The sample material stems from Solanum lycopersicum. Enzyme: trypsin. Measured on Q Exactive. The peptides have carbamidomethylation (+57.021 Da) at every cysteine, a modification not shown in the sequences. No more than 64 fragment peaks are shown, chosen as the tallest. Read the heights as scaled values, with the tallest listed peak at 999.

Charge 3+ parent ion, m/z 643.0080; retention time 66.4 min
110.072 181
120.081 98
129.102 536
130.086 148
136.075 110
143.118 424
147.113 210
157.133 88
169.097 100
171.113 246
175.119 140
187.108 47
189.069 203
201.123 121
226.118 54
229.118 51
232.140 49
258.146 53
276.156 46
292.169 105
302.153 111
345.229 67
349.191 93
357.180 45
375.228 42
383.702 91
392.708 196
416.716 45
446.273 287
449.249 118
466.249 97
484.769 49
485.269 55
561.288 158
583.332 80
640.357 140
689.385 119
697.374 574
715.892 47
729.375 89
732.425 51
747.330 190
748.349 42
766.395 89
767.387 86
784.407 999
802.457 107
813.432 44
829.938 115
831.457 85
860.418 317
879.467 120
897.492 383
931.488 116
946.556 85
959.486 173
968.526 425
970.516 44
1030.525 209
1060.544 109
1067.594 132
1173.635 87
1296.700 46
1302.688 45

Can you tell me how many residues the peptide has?
Residue count: 19.

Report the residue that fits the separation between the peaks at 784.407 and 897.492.
Difference 113.085, in line with leucine or isoleucine (L/I) (residue mass 113.084).

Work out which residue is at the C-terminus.
Arginine (R)

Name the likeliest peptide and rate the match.
MGLSDKDIVALSGGHTLGR [0.99]

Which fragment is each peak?
imm. H 110.072, int GL-CO 143.118, int GL 171.113, y1 175.119, b2 189.069, int LS 201.123, int DI 229.118, y2 232.140, int GLS 258.146, y5²⁺ 292.169, b3 302.153, y7²⁺ 349.191, y8-H2O²⁺ 383.702, y8²⁺ 392.708, y4 446.273, y9²⁺ 449.249, y10²⁺ 484.769, y10²⁺ isotope 485.269, y5 583.332, y6 640.357, y7 697.374, b7 747.330, y8-H2O 766.395, y8-NH3 767.387, y8 784.407, y16²⁺ 813.432, b8 860.418, y9 897.492, a9 931.488, b9 959.486, y10 968.526, b10 1030.525, y11 1067.594

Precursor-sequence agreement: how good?
Referenced to the computed m/z of 643.0070, the error is +1.5 ppm.